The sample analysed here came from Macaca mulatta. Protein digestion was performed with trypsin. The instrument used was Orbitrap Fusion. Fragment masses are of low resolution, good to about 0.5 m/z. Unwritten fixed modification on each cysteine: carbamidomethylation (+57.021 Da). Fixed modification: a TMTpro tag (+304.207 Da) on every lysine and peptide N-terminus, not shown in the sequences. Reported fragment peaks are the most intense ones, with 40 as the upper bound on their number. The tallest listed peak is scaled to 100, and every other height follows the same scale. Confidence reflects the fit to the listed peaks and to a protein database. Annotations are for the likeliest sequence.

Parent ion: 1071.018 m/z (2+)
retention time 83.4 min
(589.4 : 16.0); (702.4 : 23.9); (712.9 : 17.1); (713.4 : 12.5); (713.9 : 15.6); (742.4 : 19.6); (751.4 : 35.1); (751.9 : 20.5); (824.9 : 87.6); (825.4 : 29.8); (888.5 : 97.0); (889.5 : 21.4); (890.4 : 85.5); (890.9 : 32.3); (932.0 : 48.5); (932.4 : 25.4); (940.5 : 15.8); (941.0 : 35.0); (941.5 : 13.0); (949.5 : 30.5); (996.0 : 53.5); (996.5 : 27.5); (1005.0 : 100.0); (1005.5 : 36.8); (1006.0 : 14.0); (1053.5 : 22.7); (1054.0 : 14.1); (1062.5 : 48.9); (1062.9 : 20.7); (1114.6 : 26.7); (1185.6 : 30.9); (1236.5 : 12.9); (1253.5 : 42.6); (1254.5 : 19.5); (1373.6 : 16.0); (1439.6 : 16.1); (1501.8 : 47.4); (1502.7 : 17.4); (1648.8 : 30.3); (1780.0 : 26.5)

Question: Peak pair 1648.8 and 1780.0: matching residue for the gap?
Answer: Gap of 131.2 observed, consistent with residue mass 131.0 for methionine (M).

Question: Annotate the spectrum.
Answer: 1253.5 y11; 1439.6 y13; 589.4 b2; 702.4 b3; 888.5 b5; 1114.6 b7; 1185.6 b8; 1373.6 b10; 1501.8 b11; 1648.8 b12; 824.9 b12 2+; 1780.0 b13; 890.4 b13 2+; 941.0 b14 2+; 1005.0 b15 2+; 1236.5 y11-NH3; 742.4 b4-NH3 or b11-H2O 2+; 751.4 b11 2+ or y6-NH3; 1062.5 precursor-H2O 2+; 889.5 b5 iso1; 1254.5 y11 iso1; 1502.7 b11 iso1

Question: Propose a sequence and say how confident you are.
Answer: FHLGEPEASTQFMTQN (prob. 0.99)

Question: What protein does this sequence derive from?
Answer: Phosphatidylethanolamine binding protein 4 (PEBP4, F6S0N0), residues 184 to 199.